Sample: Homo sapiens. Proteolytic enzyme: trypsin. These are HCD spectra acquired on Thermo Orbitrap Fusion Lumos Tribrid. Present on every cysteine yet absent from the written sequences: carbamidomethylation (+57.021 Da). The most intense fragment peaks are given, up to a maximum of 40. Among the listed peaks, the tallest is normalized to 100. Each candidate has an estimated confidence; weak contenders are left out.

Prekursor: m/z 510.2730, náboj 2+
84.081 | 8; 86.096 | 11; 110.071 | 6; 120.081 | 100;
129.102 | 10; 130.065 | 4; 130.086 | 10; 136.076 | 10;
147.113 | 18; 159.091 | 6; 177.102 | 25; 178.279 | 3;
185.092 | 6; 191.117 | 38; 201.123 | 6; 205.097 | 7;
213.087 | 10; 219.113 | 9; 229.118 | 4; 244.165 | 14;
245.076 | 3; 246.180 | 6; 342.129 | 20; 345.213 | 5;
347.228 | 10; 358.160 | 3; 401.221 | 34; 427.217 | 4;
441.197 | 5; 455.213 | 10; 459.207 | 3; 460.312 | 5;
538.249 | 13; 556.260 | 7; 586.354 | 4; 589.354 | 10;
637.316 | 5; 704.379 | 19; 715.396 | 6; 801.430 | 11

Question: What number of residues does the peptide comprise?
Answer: It contains 9 residues.

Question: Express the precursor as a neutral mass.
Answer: It comes to 1018.531 Da, via (m/z − 1.00728) × 2.

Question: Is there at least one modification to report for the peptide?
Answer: No, there is none to report.

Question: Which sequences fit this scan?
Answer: FAPDELTVK
P(correct): 0.99
Alternative assignments: none found

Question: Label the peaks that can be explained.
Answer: 147.113 y1; 246.180 y2; 347.228 y3; 460.312 y4; 589.354 y5; 704.379 y6; 801.430 y7; 401.221 y7²⁺; 219.113 b2; 129.102 y1-H2O; 130.086 y1-NH3; 191.117 a2; 185.092 internal-PD-CO; 201.123 internal-TV; 213.087 internal-PD; 245.076 internal-DE; 342.129 internal-PDE; 358.160 internal-DEL; 455.213 internal-PDEL; 459.207 internal-DELT; 556.260 internal-PDELT; 84.081 imm(K-NH3); 86.096 imm(L/I); 120.081 imm(F)

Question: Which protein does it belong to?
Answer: Heat shock protein beta-1 (HSPB1, P04792), residues 104 to 112.

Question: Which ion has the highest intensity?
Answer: The peak at m/z 120.081 is imm(F): the immonium ion of phenylalanine.

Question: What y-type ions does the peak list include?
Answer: y1, y2, y3, y4, y5, y6 and y7.